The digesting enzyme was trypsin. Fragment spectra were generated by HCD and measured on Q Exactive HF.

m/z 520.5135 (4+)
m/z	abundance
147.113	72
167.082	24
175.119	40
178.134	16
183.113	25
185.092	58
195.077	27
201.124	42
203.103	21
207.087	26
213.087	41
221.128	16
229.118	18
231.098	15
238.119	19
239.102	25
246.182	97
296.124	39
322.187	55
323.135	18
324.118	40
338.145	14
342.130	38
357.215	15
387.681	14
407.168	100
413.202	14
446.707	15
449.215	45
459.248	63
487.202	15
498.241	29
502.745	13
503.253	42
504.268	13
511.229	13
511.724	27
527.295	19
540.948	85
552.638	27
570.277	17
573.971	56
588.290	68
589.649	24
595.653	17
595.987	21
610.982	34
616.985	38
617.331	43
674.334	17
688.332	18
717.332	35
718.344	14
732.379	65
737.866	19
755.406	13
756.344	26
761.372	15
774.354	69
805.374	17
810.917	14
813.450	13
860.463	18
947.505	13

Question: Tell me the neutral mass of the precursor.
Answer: Evaluating 4 × (m/z − 1.00728) gives 2078.025 Da.

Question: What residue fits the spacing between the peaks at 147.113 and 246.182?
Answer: The gap equals 99.069 and corresponds to valine (V), which has a residue mass of 99.068.

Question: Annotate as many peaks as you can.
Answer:
y1	147.113
a2	203.103
b2-H2O	213.087
b2	231.098
y2	246.182
b3-H2O	342.130
y3-H2O	357.215
int DLEE	487.202
y12^3	503.253
y4	504.268
int LRQE	527.295
y13^3	540.948
y14^3	573.971
y15^3	616.985
b11^2	674.334
y6	732.379
y13^2	810.917
y8	947.505

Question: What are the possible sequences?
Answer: ETEVLRQEM[+15.9949]SKDLEEVK, 99%